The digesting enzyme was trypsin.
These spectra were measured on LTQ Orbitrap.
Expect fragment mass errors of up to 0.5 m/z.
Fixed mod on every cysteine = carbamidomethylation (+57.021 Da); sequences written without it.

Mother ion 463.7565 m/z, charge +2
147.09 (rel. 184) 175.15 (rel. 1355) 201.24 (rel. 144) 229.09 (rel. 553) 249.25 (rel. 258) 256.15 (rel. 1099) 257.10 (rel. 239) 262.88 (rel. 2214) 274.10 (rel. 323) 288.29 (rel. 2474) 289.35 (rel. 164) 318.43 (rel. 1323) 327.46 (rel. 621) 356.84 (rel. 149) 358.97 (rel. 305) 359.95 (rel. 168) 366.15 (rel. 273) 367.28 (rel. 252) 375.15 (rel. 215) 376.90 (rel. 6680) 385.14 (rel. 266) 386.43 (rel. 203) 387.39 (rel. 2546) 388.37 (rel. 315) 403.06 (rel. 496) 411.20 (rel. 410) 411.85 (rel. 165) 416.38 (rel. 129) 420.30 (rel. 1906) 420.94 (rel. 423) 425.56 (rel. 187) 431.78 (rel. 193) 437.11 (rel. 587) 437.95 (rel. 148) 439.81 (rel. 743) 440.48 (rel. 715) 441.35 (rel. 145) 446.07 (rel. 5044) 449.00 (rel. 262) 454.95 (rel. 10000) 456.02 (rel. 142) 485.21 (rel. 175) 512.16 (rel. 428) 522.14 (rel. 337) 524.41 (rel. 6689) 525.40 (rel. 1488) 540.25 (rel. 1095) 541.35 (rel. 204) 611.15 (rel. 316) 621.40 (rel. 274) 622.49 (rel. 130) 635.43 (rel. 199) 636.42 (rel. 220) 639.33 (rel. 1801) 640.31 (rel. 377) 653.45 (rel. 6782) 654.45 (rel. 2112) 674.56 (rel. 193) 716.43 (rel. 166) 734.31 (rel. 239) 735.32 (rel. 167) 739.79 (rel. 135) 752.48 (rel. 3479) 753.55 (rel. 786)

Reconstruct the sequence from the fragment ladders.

Given a precursor m/z of 463.7565 and a charge of 2+, the neutral mass equals 925.498 Da.

y series, C-terminal residue first, counted from water plus a proton (19.018):
y2 288.29: +269.27 = a mass that would fit L/I + R
y3 387.39: +99.10 = V
y4 524.41: +137.02 = H
y5 653.45: +129.04 = E
y6 752.48: +99.03 = V
From the final y ion to the full peptide (MH+): 174.03 = a mass that would fit S + S

b ions: N-terminus first, starting mass one proton (1.007):
b(n) 274.10: +273.09 = a mass that would fit C(+57.02) + L/I, or S + W
b(n) 540.25: +266.15 = a mass that would fit E + H
b(n) 639.33: +99.08 = V
Remainder from the last b ion to MH+ minus water: 269.17 = a mass that would fit L/I + R

Sequence with mass gaps: <gap 174.03>VEHV<gap 269.27>.

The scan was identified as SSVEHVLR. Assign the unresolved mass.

174.03 = SS (calculated 174.064)
269.27 = LR (calculated 269.185)
Peptide mass: 925.498 Da (calculated).

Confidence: near certain, 99%
Interpreted peaks:
454.95 → parent-H2O++
653.45 → y5
524.41 → y4
376.90 → y6++ or b7++
752.48 → y6
387.39 → y3
288.29 → y2
262.88 → y4++
654.45 → y5 13C
420.30 → y7++
639.33 → b6
525.40 → y4 13C
175.15 → b2 or y1
318.43 → y5-H2O++
256.15 → b3-H2O
540.25 → b5
753.55 → y6 13C
640.31 → b6 13C
274.10 → b3
388.37 → y3 13C
621.40 → b6-H2O
636.42 → y5-NH3
541.35 → b5 13C
622.49 → b6-H2O 13C